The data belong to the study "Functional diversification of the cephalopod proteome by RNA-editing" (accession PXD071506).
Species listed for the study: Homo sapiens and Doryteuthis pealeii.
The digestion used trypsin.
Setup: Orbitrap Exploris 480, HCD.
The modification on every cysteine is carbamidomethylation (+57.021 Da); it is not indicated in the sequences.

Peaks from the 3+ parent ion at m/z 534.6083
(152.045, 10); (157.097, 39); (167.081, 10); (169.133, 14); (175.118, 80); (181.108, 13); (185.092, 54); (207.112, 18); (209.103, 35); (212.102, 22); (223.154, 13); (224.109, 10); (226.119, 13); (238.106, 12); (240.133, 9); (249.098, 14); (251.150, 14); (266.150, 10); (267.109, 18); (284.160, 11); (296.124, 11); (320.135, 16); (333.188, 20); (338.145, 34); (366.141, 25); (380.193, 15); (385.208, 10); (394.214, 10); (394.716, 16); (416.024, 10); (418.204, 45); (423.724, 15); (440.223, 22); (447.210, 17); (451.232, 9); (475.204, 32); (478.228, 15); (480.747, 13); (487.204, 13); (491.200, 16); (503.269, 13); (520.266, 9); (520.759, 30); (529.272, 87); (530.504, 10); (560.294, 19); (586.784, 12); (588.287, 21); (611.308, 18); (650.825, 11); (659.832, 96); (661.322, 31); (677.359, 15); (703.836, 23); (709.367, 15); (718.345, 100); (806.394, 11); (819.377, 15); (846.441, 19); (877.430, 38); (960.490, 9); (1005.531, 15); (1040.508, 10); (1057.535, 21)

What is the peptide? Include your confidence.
{"SPVPSEKAESEKSAR": "99%"}

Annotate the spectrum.
y12++ at 659.832; y1+ at 175.118; b2+ at 185.092; a2+ at 157.097; y8+ at 877.430; y12+++ at 440.223; y3+ at 333.188; y11++ at 611.308; y13++ at 709.367; y6+ at 677.359; y9+ at 1005.531; y9++ at 503.269; b3+ at 284.160; y7+ at 806.394; y12-H2O++ at 650.825; b2-H2O+ at 167.081; b3-H2O+ at 266.150